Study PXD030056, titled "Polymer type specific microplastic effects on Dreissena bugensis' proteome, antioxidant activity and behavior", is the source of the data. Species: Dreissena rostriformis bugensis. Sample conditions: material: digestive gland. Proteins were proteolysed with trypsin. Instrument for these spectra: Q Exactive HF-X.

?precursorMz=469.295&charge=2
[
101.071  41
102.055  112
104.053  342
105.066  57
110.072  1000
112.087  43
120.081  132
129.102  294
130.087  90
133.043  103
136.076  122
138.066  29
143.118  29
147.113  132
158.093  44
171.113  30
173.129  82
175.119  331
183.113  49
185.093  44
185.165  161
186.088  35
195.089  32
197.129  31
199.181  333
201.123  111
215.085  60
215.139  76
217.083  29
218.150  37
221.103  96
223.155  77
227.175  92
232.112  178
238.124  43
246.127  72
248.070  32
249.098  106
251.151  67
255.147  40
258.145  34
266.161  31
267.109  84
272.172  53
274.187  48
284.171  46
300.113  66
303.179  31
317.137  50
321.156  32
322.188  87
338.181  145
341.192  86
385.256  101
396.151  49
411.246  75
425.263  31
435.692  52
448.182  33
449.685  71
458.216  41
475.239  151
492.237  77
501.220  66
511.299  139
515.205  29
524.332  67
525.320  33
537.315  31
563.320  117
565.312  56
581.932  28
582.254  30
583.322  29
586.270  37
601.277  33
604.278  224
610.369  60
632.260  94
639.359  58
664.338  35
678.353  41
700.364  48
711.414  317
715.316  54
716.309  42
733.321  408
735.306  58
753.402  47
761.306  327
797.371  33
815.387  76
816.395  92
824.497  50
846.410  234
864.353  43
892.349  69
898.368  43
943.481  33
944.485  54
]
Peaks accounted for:
y1	147.113
y2	284.171
y3	341.192
y5	511.299
y6	610.369
y7	711.414
y8	824.497
b2	227.175
y1-H2O	129.102
y1-NH3	130.087
y2-H2O	266.161
a2	199.181
int(TVG)	258.145
Imm-H	110.072
Potential peptides:
  IITVGIGHK (prob. 99%)
Molecular formula: C43H76N12O11
Monoisotopic mass: 936.5757 Da
Neutral mass: 936.575 Da
Order not shown by the fragments: G5-I6